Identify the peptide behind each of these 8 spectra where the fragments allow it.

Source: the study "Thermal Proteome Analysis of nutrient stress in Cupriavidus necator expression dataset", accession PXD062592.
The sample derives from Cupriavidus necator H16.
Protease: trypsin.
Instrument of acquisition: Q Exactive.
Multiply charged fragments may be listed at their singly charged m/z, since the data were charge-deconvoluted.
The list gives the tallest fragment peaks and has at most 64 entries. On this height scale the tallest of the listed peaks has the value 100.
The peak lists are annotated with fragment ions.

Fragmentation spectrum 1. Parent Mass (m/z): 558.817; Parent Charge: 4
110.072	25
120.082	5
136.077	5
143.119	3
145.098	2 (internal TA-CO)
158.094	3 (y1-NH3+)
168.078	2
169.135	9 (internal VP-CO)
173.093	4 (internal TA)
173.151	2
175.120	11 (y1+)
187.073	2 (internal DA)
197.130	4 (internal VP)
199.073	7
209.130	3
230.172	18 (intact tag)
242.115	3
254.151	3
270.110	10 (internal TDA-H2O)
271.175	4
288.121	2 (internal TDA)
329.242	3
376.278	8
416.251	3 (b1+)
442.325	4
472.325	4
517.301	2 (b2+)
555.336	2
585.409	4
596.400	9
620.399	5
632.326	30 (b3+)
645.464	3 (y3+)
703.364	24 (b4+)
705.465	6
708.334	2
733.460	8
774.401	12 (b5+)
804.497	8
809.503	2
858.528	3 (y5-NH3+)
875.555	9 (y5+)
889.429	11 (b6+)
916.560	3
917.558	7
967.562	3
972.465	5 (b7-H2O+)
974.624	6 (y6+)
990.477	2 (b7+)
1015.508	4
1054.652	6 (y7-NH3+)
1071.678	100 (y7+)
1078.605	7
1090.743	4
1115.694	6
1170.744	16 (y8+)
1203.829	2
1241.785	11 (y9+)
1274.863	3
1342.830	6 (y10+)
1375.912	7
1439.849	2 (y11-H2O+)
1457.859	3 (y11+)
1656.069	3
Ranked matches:
1. (tmt)-WTDAADTAVPVTELK(tmt)R selected as M+1 (99%)
PTMs: a TMT 6/10/11-plex tag on the N-terminus and a TMT 6/10/11-plex tag on K15
Explained intensity: 65%
Organism: Cupriavidus necator

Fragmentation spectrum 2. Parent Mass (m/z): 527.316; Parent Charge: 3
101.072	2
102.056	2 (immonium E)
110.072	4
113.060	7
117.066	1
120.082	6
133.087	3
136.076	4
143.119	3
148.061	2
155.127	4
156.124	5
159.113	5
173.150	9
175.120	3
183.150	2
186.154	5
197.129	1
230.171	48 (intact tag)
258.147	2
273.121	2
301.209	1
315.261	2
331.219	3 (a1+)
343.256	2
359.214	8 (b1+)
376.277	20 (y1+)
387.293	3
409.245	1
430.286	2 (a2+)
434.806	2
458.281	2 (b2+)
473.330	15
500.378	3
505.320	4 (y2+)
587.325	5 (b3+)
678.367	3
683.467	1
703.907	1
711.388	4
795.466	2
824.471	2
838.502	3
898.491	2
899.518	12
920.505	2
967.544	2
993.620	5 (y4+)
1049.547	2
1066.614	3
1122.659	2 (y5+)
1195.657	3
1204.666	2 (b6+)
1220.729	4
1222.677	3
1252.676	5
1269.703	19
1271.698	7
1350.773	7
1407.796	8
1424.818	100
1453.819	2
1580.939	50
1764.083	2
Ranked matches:
1. (tmt)-EVEMK(tmt)EK(tmt) (60%)

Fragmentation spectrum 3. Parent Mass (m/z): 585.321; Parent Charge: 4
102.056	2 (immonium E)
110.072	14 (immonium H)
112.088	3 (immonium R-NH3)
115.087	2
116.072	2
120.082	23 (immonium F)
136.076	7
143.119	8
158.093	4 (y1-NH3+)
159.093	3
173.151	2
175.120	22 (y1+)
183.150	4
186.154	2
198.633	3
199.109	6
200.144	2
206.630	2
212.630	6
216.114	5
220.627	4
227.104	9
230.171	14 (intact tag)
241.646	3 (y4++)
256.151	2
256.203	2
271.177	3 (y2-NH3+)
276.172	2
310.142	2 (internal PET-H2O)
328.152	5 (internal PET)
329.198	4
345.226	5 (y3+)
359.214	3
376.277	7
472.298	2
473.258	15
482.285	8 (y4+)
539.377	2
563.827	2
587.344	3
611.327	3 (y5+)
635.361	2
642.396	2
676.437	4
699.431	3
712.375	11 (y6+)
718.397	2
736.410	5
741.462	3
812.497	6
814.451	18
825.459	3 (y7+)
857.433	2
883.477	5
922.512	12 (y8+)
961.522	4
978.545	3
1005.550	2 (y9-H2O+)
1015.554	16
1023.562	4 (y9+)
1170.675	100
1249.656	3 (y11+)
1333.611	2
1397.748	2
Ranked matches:
1. GADLLDFK(tmt)PETPITEHGLR (99%)
PTMs: a TMT 6/10/11-plex tag on K8
Explained intensity: 34%
Organism: Cupriavidus necator

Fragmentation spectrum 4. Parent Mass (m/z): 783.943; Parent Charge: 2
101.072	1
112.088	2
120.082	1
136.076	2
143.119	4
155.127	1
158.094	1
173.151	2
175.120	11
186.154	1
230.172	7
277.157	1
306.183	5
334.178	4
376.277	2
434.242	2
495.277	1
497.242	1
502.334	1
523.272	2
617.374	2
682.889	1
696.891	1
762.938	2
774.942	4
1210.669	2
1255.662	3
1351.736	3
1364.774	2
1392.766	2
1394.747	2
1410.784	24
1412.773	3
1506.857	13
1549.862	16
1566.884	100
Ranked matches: not identified

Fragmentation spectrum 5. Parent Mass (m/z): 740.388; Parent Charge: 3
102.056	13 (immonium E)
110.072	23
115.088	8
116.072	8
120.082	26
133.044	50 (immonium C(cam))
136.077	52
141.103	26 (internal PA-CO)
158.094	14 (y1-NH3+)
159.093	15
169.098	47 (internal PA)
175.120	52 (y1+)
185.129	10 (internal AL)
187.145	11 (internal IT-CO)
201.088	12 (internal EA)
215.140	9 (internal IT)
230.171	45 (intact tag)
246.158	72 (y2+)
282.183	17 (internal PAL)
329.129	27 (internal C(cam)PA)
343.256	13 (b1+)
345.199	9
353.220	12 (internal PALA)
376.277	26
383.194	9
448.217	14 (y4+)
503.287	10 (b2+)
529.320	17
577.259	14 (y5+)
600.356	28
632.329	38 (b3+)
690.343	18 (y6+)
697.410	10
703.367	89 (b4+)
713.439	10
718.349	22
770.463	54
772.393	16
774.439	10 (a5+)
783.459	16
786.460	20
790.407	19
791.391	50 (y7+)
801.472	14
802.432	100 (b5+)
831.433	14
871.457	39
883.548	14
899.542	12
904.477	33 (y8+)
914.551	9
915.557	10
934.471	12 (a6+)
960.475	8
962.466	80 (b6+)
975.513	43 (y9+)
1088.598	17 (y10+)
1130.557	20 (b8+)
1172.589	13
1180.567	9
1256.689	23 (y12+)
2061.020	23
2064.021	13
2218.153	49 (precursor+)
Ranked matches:
1. (tmt)-LC(cam)EAVC(cam)PALAITIESDAR selected as M+1 (99%)
PTMs: a TMT 6/10/11-plex tag on the N-terminus, carbamidomethylation on C2 and carbamidomethylation on C6
Explained intensity: 65%
Organism: Cupriavidus necator

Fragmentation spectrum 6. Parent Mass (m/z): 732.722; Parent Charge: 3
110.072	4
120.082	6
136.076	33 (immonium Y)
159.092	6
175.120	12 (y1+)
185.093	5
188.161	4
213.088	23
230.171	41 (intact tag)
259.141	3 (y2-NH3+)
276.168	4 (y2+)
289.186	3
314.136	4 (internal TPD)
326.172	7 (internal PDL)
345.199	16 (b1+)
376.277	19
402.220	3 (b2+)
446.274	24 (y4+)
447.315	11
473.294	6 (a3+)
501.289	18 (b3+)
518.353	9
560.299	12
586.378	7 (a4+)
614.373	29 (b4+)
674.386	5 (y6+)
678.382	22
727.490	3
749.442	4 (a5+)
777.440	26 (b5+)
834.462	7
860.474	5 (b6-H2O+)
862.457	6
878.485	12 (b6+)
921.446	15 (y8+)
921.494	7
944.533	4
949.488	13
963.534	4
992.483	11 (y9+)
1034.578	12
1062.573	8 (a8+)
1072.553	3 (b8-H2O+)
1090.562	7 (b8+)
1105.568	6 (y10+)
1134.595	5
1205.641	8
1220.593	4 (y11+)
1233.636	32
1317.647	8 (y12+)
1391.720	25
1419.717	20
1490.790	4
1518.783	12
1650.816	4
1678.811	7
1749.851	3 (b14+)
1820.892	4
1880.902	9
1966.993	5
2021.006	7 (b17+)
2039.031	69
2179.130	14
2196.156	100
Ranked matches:
1. (tmt)-N(deam)GVIYTPDLASC(cam)LDGITR selected as M+1 (90%)
PTMs: a TMT 6/10/11-plex tag on the N-terminus, deamidation on N1 and carbamidomethylation on C12
Explained intensity: 40%
Organism: Cupriavidus necator

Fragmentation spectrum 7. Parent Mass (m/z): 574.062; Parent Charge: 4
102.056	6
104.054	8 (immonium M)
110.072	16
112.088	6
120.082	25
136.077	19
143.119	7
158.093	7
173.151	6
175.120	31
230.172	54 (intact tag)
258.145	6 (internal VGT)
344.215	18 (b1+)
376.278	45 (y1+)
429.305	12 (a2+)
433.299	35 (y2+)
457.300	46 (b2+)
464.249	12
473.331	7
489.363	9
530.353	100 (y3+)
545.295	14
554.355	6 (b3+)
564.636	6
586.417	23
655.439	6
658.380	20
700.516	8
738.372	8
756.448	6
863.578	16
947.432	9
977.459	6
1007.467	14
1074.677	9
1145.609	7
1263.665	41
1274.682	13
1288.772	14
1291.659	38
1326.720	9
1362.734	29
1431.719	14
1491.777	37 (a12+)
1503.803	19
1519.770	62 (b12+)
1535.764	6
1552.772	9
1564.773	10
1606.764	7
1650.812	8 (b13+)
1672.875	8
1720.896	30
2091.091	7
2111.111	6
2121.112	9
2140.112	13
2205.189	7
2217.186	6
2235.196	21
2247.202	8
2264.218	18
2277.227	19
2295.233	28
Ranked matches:
1. (tmt)-NIPVGTTINNVEMLPGK(tmt) + a calcium ion in place of two protons (+37.947 Da) (site open) (90%)
Organism: Cupriavidus necator

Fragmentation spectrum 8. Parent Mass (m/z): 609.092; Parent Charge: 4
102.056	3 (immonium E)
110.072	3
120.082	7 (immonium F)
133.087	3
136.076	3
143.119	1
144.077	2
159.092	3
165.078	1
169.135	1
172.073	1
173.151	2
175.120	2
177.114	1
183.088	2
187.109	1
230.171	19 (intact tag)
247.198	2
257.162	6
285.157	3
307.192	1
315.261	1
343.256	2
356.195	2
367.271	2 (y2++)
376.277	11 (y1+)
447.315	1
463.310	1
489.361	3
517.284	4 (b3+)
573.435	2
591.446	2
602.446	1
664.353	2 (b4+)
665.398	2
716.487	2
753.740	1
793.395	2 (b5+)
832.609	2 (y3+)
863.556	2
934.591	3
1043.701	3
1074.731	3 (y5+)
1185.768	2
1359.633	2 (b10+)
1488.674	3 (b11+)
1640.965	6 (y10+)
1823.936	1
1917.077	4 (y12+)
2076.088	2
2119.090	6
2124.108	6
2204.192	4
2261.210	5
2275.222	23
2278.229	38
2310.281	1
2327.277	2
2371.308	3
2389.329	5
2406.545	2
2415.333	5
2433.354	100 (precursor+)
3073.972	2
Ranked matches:
1. (tmt)-GTEFENSTLEEIVK(tmt)K(tmt) + a sodium ion in place of a proton (+21.982 Da) (site open) (40%)